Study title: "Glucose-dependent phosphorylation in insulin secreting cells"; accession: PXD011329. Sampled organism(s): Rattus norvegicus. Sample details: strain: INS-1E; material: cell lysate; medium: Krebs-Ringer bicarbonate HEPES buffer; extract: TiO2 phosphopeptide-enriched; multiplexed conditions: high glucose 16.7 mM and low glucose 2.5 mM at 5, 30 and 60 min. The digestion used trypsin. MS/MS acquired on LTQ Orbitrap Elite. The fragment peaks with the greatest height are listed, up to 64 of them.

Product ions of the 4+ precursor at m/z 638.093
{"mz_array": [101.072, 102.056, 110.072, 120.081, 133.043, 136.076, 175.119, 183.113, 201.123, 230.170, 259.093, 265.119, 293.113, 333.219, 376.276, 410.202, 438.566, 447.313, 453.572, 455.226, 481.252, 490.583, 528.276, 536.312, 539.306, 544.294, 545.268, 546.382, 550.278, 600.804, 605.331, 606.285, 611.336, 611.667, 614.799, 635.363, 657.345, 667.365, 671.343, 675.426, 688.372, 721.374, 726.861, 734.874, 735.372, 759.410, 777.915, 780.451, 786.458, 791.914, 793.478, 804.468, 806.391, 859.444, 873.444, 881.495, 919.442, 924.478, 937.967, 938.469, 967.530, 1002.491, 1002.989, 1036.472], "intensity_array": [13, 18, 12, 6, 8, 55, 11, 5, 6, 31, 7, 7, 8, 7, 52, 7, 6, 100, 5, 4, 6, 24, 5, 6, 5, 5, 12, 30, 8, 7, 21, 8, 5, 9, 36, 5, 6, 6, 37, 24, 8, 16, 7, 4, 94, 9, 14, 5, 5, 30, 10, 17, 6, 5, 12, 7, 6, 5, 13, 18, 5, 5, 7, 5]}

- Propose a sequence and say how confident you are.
  [TMT6plex]-NAEFDRHEIQIYEEVAK[TMT6plex] 99%

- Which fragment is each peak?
  101.072 = Q immonium, 102.056 = E immonium, 110.072 = H immonium, 120.081 = F immonium, 136.076 = Y immonium, 230.170 = intact tag, 259.093 = internal EE, 265.119 = internal YE-CO, 293.113 = internal YE, 376.276 = y(1), 410.202 = b(8)^3, 447.313 = y(2), 490.583 = b(10)^3, 528.276 = b(11)^3, 544.294 = b(3), 546.382 = y(3), 550.278 = b(7)^2, 606.285 = b(8)-NH3^2, 614.799 = b(8)^2, 671.343 = b(9)^2, 675.426 = y(4), 726.861 = b(10)-NH3^2, 735.372 = b(10)^2, 786.458 = y(5)-H2O, 791.914 = b(11)^2, 804.468 = y(5), 806.391 = b(5), 873.444 = b(12)^2, 937.967 = b(13)^2, 938.469 = b(13)^2 M+1, 967.530 = y(6), 1002.491 = b(14)^2, 1002.989 = b(14)^2 M+1

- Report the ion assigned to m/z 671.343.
  The ion b(9)^2 accounts for m/z 671.343: the first 9 residues (NAEFDRHEI), charge 2+.

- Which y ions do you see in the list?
  y1, y2, y3, y4, y5 and y6.